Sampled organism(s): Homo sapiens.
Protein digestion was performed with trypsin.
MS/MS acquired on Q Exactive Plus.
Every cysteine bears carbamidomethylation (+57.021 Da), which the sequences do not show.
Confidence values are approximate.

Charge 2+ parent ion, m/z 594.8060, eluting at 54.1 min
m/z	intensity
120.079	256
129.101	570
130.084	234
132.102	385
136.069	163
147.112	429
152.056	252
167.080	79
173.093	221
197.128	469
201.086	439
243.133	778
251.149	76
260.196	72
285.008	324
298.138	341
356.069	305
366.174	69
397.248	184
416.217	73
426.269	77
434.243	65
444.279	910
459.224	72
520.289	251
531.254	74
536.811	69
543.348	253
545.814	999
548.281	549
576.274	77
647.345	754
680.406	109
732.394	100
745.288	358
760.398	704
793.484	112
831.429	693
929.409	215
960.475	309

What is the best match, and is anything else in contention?
S(+79.97)LDLHVPSLK (prob. 99%)

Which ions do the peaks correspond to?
{"545.814": "p-H3PO4++", "444.279": "y4", "647.345": "b6-H3PO4", "831.429": "b8-H3PO4", "129.101": "y1-H2O", "548.281": "b5-H3PO4", "197.128": "VP internal", "147.112": "y1", "298.138": "b3-H3PO4", "543.348": "y5", "130.084": "y1-NH3", "929.409": "b8", "397.248": "y7++", "793.484": "y7", "680.406": "y6", "426.269": "y4-H2O", "251.149": "LH internal", "416.217": "b8-H3PO4++", "260.196": "y2", "366.174": "DLH internal"}

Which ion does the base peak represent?
m/z 545.814: p-H3PO4++, the whole peptide after loss of phosphoric acid.

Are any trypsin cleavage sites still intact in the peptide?
No, none.